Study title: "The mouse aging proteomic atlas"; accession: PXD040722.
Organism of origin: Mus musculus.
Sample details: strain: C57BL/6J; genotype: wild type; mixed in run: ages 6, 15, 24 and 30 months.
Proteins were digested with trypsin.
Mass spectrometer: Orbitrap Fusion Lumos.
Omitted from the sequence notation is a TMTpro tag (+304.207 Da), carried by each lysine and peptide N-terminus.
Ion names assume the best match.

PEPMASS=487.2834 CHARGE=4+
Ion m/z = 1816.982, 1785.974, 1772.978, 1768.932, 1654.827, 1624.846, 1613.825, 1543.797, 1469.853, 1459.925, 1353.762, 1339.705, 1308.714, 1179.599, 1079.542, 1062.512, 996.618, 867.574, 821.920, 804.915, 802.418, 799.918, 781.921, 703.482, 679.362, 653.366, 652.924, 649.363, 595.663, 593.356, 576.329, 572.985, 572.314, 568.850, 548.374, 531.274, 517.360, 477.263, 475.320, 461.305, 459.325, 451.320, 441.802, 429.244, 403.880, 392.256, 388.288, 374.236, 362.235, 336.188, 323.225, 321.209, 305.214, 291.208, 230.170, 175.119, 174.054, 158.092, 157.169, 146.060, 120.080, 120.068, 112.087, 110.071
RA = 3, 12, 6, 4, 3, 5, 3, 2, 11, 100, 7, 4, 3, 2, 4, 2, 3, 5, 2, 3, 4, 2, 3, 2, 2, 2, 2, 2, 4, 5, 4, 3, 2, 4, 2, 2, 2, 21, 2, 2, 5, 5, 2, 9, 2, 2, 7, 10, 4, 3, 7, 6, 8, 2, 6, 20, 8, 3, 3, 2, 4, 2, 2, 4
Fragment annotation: {"175.119": "y(1)+", "867.574": "y(4)+", "996.618": "y(5)+", "1469.853": "y(8)+", "362.235": "b(1)+", "477.263": "b(2)+", "576.329": "b(3)+", "1079.542": "b(6)+", "1339.705": "b(8)+", "158.092": "y(1)-NH3+", "703.482": "y(3)-NH3+", "1353.762": "y(7)-NH3+", "1062.512": "b(6)-NH3+", "531.274": "b(6)-H2O++", "112.087": "R-NH3 immonium", "120.080": "F immonium", "305.214": "tag ion"}
Candidate: GDVW[Dioxidation]REFIKR (90%)
Elemental formula: C76[13C]14H142N20[15N]4O23; Calculated monoisotopic mass: 1945.1031 Da; Share of listed intensity explained: 28%; Bond coverage: 7 of 9; Protein match: Long-chain fatty acid transport protein 2 (Slc27a2, O35488); Organism: Mus musculus; Observed mass: 1945.104 Da